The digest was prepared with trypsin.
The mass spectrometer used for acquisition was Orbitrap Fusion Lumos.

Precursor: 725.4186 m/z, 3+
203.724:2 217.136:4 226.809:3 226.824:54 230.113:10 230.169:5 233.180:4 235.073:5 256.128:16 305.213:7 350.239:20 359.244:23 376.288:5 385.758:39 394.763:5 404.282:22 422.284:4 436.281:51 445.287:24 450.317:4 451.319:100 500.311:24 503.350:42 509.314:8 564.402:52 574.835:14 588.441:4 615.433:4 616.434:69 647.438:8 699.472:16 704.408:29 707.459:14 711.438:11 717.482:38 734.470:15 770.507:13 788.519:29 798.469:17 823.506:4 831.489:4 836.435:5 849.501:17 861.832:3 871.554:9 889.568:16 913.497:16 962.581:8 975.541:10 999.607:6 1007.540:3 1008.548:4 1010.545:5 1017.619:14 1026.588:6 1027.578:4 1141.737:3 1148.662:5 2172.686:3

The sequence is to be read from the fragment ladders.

The 3+ precursor ion, m/z 725.4186, has neutral mass 2173.234 Da.

y series, C-terminal residue first, counted from water plus a proton (19.018):
y1 451.319: +432.301 = K(+304.21)
y2 564.402: +113.083 = L/I
y3 711.438: +147.036 = M(+15.99)
y4 798.469: +87.031 = S
y5 913.497: +115.028 = D
y6 1026.588: +113.091 = L/I
Whole peptide (MH+) minus the last y ion: 1147.65 = an open gap

b-ion ladder, read starting at the N-terminus, from a single proton (1.007):
b1 404.282: +403.275 = V with the terminal +304.21
b2 503.350: +99.068 = V
b3 616.434: +113.084 = L/I
b4 717.482: +101.048 = T
b5 788.519: +71.037 = A
b6 889.568: +101.049 = T
b7 1017.619: +128.051 = Q
b8 1148.662: +131.043 = M

Sequence matched: [+304.2071]-VVITATQMLDSM[+15.9949]IK[+304.2071] (theoretical mass 2173.235 Da). Telling L from I takes more than these masses.

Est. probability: 99%
Peak assignments:
| m/z | ion |
|---|---|
| 230.113 | int TQ |
| 235.073 | int SM[+15.9949] |
| 305.213 | cleaved tag |
| 376.288 | a1 |
| 404.282 | b1 |
| 451.319 | y1 |
| 503.350 | b2 |
| 564.402 | y2 |
| 588.441 | a3 |
| 616.434 | b3 |
| 647.438 | y3-64 |
| 699.472 | b4-18 |
| 711.438 | y3 |
| 717.482 | b4 |
| 734.470 | y4-64 |
| 770.507 | b5-18 |
| 788.519 | b5 |
| 798.469 | y4 |
| 849.501 | y5-64 |
| 871.554 | b6-18 |
| 889.568 | b6 |
| 913.497 | y5 |
| 962.581 | y6-64 |
| 999.607 | b7-18 |
| 1017.619 | b7 |
| 1026.588 | y6 |
| 1148.662 | b8 |